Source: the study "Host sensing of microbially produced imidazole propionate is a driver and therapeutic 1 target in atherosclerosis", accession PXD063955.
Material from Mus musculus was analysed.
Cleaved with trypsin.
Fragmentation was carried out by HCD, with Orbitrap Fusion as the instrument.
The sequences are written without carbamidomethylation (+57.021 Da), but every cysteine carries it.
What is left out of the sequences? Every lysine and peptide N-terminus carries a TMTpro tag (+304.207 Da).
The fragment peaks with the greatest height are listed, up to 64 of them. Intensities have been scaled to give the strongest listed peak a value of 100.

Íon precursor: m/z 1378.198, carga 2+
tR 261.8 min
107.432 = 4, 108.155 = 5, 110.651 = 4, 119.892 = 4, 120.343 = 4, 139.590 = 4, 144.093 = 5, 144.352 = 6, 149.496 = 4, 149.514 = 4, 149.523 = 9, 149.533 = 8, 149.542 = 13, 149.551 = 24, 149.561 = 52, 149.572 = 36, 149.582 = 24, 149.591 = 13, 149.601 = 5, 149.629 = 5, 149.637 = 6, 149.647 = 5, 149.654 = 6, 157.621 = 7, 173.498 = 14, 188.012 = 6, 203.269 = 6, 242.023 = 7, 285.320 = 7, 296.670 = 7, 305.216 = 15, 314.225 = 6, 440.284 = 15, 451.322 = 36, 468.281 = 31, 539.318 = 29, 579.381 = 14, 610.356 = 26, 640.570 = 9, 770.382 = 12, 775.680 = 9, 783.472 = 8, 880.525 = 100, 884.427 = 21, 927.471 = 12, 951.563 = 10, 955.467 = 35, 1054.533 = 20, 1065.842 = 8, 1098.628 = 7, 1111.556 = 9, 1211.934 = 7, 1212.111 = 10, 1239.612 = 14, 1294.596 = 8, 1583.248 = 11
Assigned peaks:
m/z 451.322: y1
m/z 579.381: y2
m/z 783.472: y4
m/z 880.525: y5
m/z 951.563: y6
m/z 1098.628: y7
m/z 468.281: b1
m/z 539.318: b2
m/z 610.356: b3
m/z 770.382: b4
m/z 884.427: b5
m/z 955.467: b6
m/z 1054.533: b7
m/z 1111.556: b8
m/z 1239.612: b9
m/z 927.471: y15-H2O^2
m/z 440.284: a1
m/z 305.216: cleaved tag
Interpretation: YAACNAVGQMATDFAPGFQK
Confidence: 99%
Mods: only the fixed ones
Molecular formula: C110[13C]14H189N27[15N]4O35S2
Organism: Mus musculus
Measured neutral mass: 2754.381 Da